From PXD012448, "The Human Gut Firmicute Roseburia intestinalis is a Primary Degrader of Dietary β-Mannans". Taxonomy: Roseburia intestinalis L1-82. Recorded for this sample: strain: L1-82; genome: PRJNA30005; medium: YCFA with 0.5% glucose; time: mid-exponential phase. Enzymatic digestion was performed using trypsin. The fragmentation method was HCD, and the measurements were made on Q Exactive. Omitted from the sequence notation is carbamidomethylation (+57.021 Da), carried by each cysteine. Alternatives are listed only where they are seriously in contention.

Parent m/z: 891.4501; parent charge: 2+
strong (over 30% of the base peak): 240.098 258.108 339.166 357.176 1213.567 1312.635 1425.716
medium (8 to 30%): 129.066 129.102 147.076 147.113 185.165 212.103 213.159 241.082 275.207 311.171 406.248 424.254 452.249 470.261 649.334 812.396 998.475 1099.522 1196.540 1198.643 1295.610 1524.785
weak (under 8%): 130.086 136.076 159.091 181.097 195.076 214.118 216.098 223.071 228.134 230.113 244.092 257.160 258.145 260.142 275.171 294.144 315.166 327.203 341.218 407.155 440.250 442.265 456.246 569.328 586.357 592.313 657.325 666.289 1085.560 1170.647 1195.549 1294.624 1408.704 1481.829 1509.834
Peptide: EQVIVNTWYGGEMKK - very strong
Elemental formula: C80H124N20O24S
Theoretical neutral mass: 1780.8818 Da
Precursor mass error: +2.2 ppm
Cleavages seen: 12 of 14
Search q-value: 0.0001
From protein: Phosphoenolpyruvate carboxykinase (ATP) (pckA, C7GDF5)
Protein positions: 192-206
Protein's organism: Roseburia intestinalis
Measured neutral mass: 1780.886 Da
Stretches of unproven order: E1-Q2, G11-E12
What each peak is:
mz,ion
129.102,y1-H2O
130.086,y1-NH3
136.076,imm Y
147.113,y1
159.091,imm W
185.165,internal VI-CO
213.159,internal VI
214.118,internal VN
216.098,internal NT
228.134,internal QV
230.113,a2
240.098,b2-H2O
241.082,b2-NH3
244.092,internal GGE
258.108,b2
260.142,internal MK
275.207,y2
315.166,internal VNT
327.203,internal IVN
339.166,b3-H2O
341.218,internal QVI
357.176,b3
406.248,y3
407.155,internal YGGE
442.265,a4
452.249,b4-H2O
470.261,b4
569.328,b5
592.313,y5
649.334,y6
812.396,y7
998.475,y8
1099.522,y9
1195.549,y10-H2O
1196.540,y10-NH3
1213.567,y10
1294.624,y11-H2O
1295.610,y11-NH3
1312.635,y11
1408.704,y12-NH3
1425.716,y12
1524.785,y13